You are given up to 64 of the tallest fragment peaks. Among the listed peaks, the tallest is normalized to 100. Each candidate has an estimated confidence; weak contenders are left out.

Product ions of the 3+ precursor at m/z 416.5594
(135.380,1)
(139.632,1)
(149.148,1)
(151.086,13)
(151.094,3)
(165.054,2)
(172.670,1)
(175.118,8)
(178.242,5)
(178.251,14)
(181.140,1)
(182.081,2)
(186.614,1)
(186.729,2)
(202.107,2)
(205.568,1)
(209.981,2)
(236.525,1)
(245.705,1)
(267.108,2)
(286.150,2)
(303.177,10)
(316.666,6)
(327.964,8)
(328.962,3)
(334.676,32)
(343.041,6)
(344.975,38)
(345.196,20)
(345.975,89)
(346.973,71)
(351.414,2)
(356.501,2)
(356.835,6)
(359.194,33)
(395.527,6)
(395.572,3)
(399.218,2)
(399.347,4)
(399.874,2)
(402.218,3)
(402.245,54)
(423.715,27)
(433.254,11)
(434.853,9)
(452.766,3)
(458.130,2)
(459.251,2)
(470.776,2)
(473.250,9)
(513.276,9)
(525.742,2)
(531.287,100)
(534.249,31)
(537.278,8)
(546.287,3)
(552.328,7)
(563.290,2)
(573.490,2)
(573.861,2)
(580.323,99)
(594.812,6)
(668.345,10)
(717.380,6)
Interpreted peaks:
175.118  y1
267.108  int HE
286.150  y2-NH3
303.177  y2
334.676  y5++
359.194  b5++
402.245  y3
423.715  b6++
433.254  b3
473.250  b7++
513.276  y4-H2O
531.287  y4
537.278  b8++
546.287  y8++
552.328  a4
563.290  b4-NH3
580.323  b4
668.345  y5
717.380  b5
Peptide matches:
- RYLFHEVQR (99%)
Molecular formula: C57H86N18O14
Calculated monoisotopic mass: 1246.6571 Da
Share of listed intensity explained: 53%
Bonds covered: 7 of 8
Protein match: E3 ubiquitin-protein ligase AMFR (AMFR, Q9UKV5)
Taxon: Homo sapiens
Measured neutral mass: 1246.656 Da
Residues the ladder does not order: Y2-L3

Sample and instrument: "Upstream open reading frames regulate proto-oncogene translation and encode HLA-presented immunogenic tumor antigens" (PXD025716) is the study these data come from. The sample was obtained from Homo sapiens. Experimental condition: material: CD34-enriched hematopoietic progenitor cells from mobilized blood; clinical group: benign (no hematological malignancy); extract: HLA class I peptides (W6/32 immunoaffinity); method: nano-LC-MS/MS, Orbitrap Fusion Lumos, CID, positive. The peptides were measured without protease digestion. Fragmented by CID.